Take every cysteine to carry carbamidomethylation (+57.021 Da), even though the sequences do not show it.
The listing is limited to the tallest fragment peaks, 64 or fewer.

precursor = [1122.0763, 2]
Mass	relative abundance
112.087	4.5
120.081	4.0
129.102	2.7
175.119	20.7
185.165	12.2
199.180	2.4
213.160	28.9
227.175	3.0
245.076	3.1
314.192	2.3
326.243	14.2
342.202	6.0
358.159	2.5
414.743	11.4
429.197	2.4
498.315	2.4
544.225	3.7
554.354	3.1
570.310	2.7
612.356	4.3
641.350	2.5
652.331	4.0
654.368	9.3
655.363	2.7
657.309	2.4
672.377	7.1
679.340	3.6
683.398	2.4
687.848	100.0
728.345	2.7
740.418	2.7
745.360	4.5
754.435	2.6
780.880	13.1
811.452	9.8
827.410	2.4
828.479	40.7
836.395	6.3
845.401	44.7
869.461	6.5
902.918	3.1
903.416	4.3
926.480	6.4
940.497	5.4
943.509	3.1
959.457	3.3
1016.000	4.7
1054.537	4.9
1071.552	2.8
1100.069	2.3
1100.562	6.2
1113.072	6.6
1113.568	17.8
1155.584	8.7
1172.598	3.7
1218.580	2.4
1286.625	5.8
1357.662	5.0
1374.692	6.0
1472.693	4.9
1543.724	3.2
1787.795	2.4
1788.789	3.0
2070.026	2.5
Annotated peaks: 175.119 y(1); 828.479 y(7); 943.509 y(8); 652.331 y(11)(2+); 1374.692 y(12); 687.848 y(12)(2+); 745.360 y(13)(2+); 780.880 y(14)(2+); 845.401 y(15)(2+); 902.918 y(16)(2+); 959.457 y(17)(2+); 1016.000 y(18)(2+); 213.160 b(2); 326.243 b(3); 554.354 b(5); 683.398 b(6); 754.435 b(7); 869.461 b(8); 940.497 b(9); 314.192 y(2)-NH3; 498.315 y(4)-NH3; 612.356 y(5)-NH3; 740.418 y(6)-NH3; 811.452 y(7)-NH3; 926.480 y(8)-NH3; 1054.537 y(9)-NH3; 1155.584 y(10)-NH3; 1286.625 y(11)-NH3; 1357.662 y(12)-NH3; 679.340 y(12)-NH3(2+); 1472.693 y(13)-NH3; 1543.724 y(14)-NH3; 836.395 y(15)-H2O(2+); 1787.795 y(16)-NH3; 185.165 a(2); 1113.072 precursor-H2O(2+); 1113.568 precursor-NH3(2+); 199.180 internal-IL-CO; 227.175 internal-IL; 245.076 internal-DE; 342.202 internal-ILD; 358.159 internal-LDE; 429.197 internal-LDEA; 112.087 imm(R-NH3); 903.416 y(16)(2+)+i; 1788.789 y(16)-NH3+i
Peptide: LVILDEADAMTQDAQNALRR (0.99)
Modified residues: none
Calculated monoisotopic mass: 2242.1376 Da
Intensity explained: 86%
Organism: Homo sapiens
Measured neutral mass: 2242.138 Da
Order taken from the database: L1-V2, M10-Q12, A14-R19

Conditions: Sample source (organism): Homo sapiens. Sample details: strain: HEK293; material: cells; extract: total proteome; method: SILAC labelling; fraction: 08. The digesting enzyme was trypsin. MS/MS fragmentation: HCD.